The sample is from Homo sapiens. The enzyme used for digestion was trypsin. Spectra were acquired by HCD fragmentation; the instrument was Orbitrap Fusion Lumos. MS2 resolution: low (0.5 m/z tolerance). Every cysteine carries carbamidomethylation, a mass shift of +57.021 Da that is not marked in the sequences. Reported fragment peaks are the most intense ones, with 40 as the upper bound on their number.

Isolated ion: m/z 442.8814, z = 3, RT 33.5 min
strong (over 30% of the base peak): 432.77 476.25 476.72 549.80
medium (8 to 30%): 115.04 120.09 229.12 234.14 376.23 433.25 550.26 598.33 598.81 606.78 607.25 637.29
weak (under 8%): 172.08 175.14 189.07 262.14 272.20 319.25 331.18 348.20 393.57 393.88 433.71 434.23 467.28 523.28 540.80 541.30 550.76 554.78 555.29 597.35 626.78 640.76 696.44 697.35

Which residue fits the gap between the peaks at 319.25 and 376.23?
With a residue mass of 57.02, glycine (G) matches the gap of 56.98.

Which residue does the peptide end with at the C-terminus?
R (arginine).

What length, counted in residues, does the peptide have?
12 residues long.

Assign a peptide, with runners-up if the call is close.
1. MDKVCAVFGGSR (0.99)

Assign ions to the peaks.
120.09 = F immonium | 175.14 = y1 | 229.12 = b2-H2O | 319.25 = y3 | 376.23 = y4 | 476.25 = b8++ | 523.28 = y5 | 540.80 = y10++ | 598.33 = y11++

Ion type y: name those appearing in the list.
y1, y3, y4, y5, y10 and y11.

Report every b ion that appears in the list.
b8.

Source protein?
3-oxoacyl-[acyl-carrier-protein] reductase (CBR4, Q8N4T8), residues 1 to 12.

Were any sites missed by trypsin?
Yes, 1; the enzyme did not cut after K3.